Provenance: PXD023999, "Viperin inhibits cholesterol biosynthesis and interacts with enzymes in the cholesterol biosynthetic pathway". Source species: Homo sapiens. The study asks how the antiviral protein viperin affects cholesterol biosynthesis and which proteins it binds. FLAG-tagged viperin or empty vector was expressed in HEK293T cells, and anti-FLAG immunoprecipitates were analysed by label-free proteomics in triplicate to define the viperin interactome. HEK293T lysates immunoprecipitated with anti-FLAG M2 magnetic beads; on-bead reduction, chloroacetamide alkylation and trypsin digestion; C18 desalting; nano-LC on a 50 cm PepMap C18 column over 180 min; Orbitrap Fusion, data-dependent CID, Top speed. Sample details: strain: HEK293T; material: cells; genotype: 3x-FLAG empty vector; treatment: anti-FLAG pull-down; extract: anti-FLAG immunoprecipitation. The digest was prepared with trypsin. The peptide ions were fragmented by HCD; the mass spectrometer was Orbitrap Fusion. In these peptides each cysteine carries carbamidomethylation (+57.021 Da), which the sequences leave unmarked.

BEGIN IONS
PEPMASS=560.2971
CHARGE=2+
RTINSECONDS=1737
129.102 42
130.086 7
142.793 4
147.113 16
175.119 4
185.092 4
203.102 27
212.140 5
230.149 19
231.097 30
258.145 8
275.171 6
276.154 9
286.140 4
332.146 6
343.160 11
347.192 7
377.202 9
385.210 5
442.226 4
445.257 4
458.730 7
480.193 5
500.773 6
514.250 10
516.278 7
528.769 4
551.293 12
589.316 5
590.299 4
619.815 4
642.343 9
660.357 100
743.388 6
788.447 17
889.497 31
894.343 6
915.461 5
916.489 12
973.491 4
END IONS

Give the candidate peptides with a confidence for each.
TETKPSVTEK (near certain)

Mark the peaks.
129.102 y(1)-H2O | 130.086 y(1)-NH3 | 147.113 y(1) | 185.092 PS internal | 203.102 a(2) | 212.140 TK-H2O internal | 230.149 TK internal | 231.097 b(2) | 258.145 y(2)-H2O | 276.154 y(2) | 332.146 b(3) | 377.202 y(3) | 385.210 PSVT internal | 442.226 b(4)-H2O | 445.257 y(8)^2 | 500.773 y(9)-H2O^2 | 514.250 PSVTE internal | 551.293 p-H2O^2 | 642.343 y(6)-H2O | 660.357 y(6) | 743.388 b(7) | 788.447 y(7) | 889.497 y(8) | 973.491 b(9)

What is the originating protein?
Microtubule-associated protein 1B (MAP1B, P46821), residues 596 to 605.

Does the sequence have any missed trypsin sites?
Missed sites: 0.

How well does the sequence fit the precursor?
The deviation from the calculated m/z of 560.2982 is -2.0 ppm.

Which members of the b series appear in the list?
b2, b3, b7 and b9.